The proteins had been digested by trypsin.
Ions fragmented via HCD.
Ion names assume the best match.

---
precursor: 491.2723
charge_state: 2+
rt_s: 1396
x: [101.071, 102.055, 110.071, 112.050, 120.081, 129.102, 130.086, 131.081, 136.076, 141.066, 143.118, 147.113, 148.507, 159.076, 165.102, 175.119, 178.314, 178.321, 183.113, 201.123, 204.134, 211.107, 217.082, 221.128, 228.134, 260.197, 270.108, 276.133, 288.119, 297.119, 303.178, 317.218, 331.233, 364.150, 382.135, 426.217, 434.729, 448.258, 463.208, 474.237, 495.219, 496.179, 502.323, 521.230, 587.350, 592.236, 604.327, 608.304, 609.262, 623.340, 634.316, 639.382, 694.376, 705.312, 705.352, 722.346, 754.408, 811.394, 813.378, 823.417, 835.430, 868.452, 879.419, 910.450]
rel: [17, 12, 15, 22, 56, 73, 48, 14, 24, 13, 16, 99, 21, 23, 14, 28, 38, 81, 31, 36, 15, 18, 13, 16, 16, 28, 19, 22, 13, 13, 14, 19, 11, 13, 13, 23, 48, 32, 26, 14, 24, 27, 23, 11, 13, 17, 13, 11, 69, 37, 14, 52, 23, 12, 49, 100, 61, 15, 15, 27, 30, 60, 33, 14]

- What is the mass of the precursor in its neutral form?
  Take the m/z, subtract 1.00728, multiply what remains by 2, and you get 980.530 Da.

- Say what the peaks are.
  102.055 [imm E] | 110.071 [imm H] | 129.102 [y1-H2O] | 130.086 [y1-NH3] | 147.113 [y1] | 211.107 [b2-NH3] | 228.134 [b2] | 260.197 [y2] | 382.135 [DHE internal] | 426.217 [y7-NH3^2] | 434.729 [y7^2] | 495.219 [DHEL internal] | 496.179 [NDHE internal] | 502.323 [y4] | 592.236 [b5-NH3] | 609.262 [b5] | 639.382 [y5] | 722.346 [b6] | 754.408 [y6] | 835.430 [b7] | 868.452 [y7]

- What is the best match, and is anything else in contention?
  LNDHELIK [0.99]

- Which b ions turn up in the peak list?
  b2, b5, b6 and b7.

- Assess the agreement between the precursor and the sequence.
  Calc. m/z 491.2718, error +1.0 ppm.